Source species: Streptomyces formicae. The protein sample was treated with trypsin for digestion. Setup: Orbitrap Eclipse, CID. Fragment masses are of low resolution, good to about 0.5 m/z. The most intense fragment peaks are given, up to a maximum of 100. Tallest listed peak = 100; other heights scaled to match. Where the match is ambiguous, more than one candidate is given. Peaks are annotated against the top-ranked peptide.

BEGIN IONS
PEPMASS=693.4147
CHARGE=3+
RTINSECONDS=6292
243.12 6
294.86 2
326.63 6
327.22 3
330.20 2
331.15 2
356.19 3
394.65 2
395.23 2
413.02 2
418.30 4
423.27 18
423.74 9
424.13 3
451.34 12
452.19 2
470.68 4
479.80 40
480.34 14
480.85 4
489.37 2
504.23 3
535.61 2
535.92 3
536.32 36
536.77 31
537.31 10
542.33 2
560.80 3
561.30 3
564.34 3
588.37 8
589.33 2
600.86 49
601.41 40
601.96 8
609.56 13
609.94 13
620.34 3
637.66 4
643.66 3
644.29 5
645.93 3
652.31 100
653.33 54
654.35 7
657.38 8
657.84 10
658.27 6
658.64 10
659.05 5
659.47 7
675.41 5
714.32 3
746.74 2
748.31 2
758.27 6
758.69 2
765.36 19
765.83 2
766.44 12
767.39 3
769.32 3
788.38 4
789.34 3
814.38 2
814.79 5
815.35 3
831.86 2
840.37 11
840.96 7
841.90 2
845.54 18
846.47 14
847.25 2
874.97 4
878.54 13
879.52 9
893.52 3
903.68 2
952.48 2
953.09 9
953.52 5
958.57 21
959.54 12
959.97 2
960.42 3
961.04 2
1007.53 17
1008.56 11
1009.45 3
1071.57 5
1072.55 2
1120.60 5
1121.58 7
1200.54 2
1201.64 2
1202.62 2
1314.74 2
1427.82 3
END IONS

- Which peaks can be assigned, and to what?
  y_6^2 326.63, y_4 418.30, b_6^2 423.27, b_7^2 479.80, b_2 489.37, y_9^2 504.23, b_8^2 536.32, y_10^2 560.80, b_3 588.37, b_3 M+1 589.33, b_9^2 600.86, y_12^2 645.93, y_6 652.31, y_6 M+1 653.33, b_10^2 657.84, y_7 765.36, b_5 788.38, b_6 845.54, y_8 878.54, y_8 M+1 879.52, b_16^2 952.48, b_7 958.57, b_7 M+1 959.54, y_9 1007.53, y_9 M+1 1008.56, b_8 1071.57, b_8 M+1 1072.55, y_10 1120.60

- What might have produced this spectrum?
  [+304.2071]-ALVAEGLLELLPHSGVR
Posterior probability: 0.99
Not ruled out: none close

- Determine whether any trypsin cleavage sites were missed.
  Count: 0.